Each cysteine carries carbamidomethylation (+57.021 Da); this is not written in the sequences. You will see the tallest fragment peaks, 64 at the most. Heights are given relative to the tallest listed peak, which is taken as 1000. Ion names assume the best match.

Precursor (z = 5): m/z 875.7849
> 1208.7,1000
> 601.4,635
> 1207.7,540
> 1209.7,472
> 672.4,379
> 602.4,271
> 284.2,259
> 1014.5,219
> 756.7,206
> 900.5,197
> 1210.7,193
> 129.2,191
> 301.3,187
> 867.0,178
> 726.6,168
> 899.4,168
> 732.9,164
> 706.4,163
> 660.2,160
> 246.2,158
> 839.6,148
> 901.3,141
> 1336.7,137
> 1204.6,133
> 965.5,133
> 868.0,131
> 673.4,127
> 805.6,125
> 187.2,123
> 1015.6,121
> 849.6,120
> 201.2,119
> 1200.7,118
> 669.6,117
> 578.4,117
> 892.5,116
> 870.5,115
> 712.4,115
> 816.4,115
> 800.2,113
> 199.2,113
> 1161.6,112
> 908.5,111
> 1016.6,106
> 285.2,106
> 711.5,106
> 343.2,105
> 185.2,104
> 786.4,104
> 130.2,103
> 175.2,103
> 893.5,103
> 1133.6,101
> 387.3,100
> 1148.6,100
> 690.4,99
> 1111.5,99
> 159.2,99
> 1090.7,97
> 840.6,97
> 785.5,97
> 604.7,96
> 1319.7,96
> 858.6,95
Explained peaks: 175.2 -> y1; 246.2 -> y2; 601.4 -> y5; 301.3 -> y5^2; 672.4 -> y6; 785.5 -> y7; 1161.6 -> y10; 1090.7 -> y19^2; 816.4 -> y21^3; 185.2 -> b2; 1200.7 -> b11; 669.6 -> b12^2; 839.6 -> b15^2; 965.5 -> b17^2; 756.7 -> b20^3; 1207.7 -> b21^2; 343.2 -> a4; 899.4 -> b8 or y8; 900.5 -> y23^3 or b24^3; 1014.5 -> y9 or b9; 602.4 -> y5 iso1; 673.4 -> y6 iso1
Top candidate: LADAEHYVDGEHNPEHDHEAFLGDEKEEFDNLAPEEAR, very strong
PTMs: none; Chemical formula: C188H268N52O70; Calculated mass: 4373.9010 Da; Precursor mass error: -2.9 ppm; Matched intensity: 40%; Backbone bonds with an ion: 14 of 37; Order taken from the database: L1-A2, D3-E11, N13-E15, H16-D17, H18-E19, L22-E28, F29-N31, P34-E36

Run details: The sample derives from Exaiptasia diaphana. Sample details: material: host tissue fraction (symbionts removed). The peptides come from proteins digested with trypsin. The mass spectrometer used was Orbitrap Fusion Lumos, with HCD as the fragmentation method. Fragment m/z values are accurate only to about 0.5.